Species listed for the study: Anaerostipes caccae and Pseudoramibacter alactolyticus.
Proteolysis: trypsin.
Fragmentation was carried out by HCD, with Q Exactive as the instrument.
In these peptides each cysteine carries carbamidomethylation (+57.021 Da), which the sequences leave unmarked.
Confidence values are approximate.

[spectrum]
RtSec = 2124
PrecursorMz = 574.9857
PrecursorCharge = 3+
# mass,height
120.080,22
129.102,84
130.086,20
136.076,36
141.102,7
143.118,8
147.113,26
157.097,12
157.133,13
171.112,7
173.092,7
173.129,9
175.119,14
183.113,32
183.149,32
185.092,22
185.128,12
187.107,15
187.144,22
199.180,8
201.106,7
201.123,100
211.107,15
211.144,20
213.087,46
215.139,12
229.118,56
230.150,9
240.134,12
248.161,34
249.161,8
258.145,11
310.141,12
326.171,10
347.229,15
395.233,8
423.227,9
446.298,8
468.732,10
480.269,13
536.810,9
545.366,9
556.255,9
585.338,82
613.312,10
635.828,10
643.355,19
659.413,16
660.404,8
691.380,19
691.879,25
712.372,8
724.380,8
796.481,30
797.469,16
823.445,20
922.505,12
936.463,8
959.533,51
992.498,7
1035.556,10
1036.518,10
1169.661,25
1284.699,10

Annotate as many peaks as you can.
147.113 y1 +K; 248.161 y2 +T; 347.229 y3 +V; 446.298 y4 +V; 545.366 y5 +V; 659.413 y6 +N; 959.533 y8 +YH; 480.269 y8^2+; 536.810 y9^2+ +I; 1169.661 y10 +P; 585.338 y10^2+; 1284.699 y11 +D; 691.380 y12^2+ +P; 229.118 b2 +EV; 129.102 y1-18; 130.086 y1-17; 230.150 y2-18; 215.139 y4-17^2+; 211.107 b2-18; 201.123 a2; 183.149 LP-28 internal; 185.092 PD-28 internal; 211.144 LP internal; 213.087 PD internal; 310.141 PDP internal; 326.171 LPD internal; 423.227 LPDP internal; 724.380 PIYHNV internal; 136.076 Imm-Y; 691.879 y12^2+ isotope

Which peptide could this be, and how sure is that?
EVLPDPIYHNVVVTK (confidence 0.99)